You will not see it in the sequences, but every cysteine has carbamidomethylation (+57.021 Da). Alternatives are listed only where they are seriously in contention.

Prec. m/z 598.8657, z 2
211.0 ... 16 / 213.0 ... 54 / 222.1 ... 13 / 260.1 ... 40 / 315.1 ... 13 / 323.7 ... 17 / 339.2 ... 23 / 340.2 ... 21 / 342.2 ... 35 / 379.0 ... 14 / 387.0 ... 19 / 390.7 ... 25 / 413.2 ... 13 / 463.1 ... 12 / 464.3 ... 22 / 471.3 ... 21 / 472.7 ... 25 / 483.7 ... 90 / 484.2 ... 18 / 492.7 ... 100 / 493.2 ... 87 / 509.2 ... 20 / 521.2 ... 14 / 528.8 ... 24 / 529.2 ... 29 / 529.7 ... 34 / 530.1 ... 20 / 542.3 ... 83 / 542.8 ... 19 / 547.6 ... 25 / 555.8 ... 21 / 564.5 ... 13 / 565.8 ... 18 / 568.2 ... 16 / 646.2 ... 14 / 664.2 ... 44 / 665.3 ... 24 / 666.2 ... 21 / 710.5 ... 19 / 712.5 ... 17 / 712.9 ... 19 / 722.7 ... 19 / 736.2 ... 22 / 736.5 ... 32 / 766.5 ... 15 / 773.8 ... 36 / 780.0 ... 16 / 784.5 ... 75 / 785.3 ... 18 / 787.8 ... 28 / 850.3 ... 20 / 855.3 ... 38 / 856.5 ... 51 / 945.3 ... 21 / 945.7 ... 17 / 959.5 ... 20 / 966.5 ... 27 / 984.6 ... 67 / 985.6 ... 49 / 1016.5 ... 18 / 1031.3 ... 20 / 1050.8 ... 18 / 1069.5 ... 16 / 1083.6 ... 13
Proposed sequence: IVEAGEPLKIK [secure, 99%]
Elemental formula: C55H97N13O16 | Precursor mass error: -0.6 ppm | Share of listed intensity explained: 34% | Bond coverage: 5 of 10 | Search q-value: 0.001 | Protein: PRIT domain-containing protein (A0AAU7BBB6) | Residues: 2250-2260
What each peak is: 213.0 -> b2; 260.1 -> y2; 342.2 -> b3; 413.2 -> b4; 492.7 -> y9++; 542.3 -> y10++; 766.5 -> y7-H2O; 784.5 -> y7; 785.3 -> y7 isotope; 855.3 -> y8; 966.5 -> y9-H2O; 984.6 -> y9; 985.6 -> y9 isotope; 1083.6 -> y10

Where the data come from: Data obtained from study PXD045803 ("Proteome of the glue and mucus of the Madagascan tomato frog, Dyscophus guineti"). This one is from Dyscophus guineti. The study asks which proteins give the defensive skin glue of the tomato frog Dyscophus guineti its adhesive properties. Glue (dorsal skin adhesive secretion) and mucus (limb skin secretion) from three adult frogs were compared by label-free shotgun proteomics, searched against a dorsal skin transcriptome. Conditions of this sample: time: adult. Proteins were digested with trypsin. Note that the instrument was Q Exactive. Expect fragment mass errors of up to 0.5 m/z.